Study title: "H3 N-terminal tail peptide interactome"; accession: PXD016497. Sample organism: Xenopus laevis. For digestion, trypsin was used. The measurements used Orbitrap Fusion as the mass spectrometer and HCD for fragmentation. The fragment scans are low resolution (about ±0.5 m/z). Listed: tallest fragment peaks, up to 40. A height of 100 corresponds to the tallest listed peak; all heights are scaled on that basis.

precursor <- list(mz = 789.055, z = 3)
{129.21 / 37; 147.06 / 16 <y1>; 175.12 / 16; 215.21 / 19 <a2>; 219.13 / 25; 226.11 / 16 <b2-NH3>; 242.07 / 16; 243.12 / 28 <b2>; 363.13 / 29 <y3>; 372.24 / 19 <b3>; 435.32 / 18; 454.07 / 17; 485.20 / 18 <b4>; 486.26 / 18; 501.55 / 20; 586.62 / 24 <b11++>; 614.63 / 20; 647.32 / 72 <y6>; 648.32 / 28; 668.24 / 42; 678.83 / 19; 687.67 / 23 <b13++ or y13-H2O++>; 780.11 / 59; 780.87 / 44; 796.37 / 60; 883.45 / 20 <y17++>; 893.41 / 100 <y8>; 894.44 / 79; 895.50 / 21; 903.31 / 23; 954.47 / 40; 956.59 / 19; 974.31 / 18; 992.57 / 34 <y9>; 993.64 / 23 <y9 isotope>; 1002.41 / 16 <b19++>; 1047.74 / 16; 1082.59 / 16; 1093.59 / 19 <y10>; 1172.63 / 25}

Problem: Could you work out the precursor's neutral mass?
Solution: The neutral mass is 2364.143 Da, from (m/z − 1.00728) × 3.

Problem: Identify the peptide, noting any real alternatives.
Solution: NKEIDDNSGPTTTVFVGNISEK
Certainty: 0.99
Not ruled out: n/a

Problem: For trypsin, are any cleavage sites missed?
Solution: Yes, 1; the enzyme did not cut after K2.

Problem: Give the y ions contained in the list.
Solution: y1, y3, y6, y8, y9, y10 and y17.

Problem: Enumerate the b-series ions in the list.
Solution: b2, b3, b4, b11 and b19.

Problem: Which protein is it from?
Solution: RNA-binding protein 25 (rbm25.L, A0A8J0TMN6), residues 74 to 95 (not unique: other genes encoding it, 1).